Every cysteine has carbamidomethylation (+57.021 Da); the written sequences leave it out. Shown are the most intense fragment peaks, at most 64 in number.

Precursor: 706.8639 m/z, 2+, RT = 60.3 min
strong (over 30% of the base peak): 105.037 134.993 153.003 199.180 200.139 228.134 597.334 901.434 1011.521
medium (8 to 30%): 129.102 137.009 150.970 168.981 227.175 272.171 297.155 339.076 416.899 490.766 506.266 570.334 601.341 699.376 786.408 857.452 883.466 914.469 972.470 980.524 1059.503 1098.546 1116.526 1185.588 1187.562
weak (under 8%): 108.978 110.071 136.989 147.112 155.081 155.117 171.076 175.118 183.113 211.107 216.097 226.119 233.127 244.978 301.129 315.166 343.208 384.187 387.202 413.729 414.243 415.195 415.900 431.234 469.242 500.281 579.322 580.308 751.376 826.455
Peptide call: NLSSPGPYPPAANK (99%)
Modifications: none | Chemical formula: C63H97N17O20 | Theoretical neutral mass: 1411.7096 Da | Error: +2.6 ppm | Backbone bonds with an ion: 8 of 13 | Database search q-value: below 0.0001 | Precursor neutral mass: 1411.713 Da | Order taken from the database: N1-L2, P7-Y8, P10-N13
Identified fragments:
y6	597.334
a2	200.139
b2	228.134
y10	1011.521
b3-H2O	297.155
y1-H2O	129.102
y9	914.469
y12	1185.588
y10^2	506.266
y8	857.452
y11	1098.546
b4-H2O	384.187
y5	500.281
b2-NH3	211.107
y1	147.112
internal-PGPY	415.195
b3	315.166
y6-NH3	580.308

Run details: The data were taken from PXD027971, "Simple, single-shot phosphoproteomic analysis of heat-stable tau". Organisms in this study: Macaca mulatta and Rattus norvegicus. The sample: material: dorsolateral prefrontal cortex; time: 15.5 years of age; age group: young; extract: heat-stable fraction, total lysate (unenriched). The peptides result from digestion with trypsin. Instrument for these spectra: Q Exactive.